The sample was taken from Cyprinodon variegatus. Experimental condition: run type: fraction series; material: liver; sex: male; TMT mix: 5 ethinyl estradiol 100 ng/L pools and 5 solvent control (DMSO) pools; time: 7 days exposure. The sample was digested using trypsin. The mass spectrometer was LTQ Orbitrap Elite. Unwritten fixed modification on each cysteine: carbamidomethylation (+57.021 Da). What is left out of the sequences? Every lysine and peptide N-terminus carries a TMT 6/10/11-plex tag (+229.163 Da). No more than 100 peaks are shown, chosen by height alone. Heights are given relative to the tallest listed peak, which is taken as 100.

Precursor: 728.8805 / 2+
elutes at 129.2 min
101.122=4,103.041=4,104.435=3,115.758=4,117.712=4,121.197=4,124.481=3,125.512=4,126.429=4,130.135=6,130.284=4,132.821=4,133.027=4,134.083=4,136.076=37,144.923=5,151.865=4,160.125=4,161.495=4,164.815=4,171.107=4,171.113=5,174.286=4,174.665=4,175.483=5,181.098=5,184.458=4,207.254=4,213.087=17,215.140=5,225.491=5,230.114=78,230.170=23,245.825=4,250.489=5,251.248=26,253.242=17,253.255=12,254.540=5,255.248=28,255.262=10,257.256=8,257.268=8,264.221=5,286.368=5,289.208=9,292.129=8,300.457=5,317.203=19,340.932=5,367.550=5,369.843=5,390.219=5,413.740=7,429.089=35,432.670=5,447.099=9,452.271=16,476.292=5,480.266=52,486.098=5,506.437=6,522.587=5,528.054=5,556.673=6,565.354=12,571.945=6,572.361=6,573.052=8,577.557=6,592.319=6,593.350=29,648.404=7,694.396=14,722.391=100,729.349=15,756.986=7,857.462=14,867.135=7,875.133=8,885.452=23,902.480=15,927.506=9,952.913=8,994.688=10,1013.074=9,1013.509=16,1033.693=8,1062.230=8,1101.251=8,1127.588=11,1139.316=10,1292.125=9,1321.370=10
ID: SYIEYQITPN
Confidence: almost certain
Modified residues: only the fixed ones
Calculated mass: 1455.7449 Da
Error: +1.1 ppm
Explained intensity: 47%
Backbone bonds with an ion: 7 of 9
Termini: one end was not made by the enzyme
Annotated peaks: tag reporter = 130.135; Y immonium = 136.076; y2-NH3 = 213.087; internal IT = 215.140; y2 = 230.114; whole tag = 230.170; a1 = 289.208; internal YQ = 292.129; b1 = 317.203; a2 = 452.271; b2 = 480.266; a3 = 565.354; b3 = 593.350; a4 = 694.396; b4 = 722.391; a5 = 857.462; b5 = 885.452; b6 = 1013.509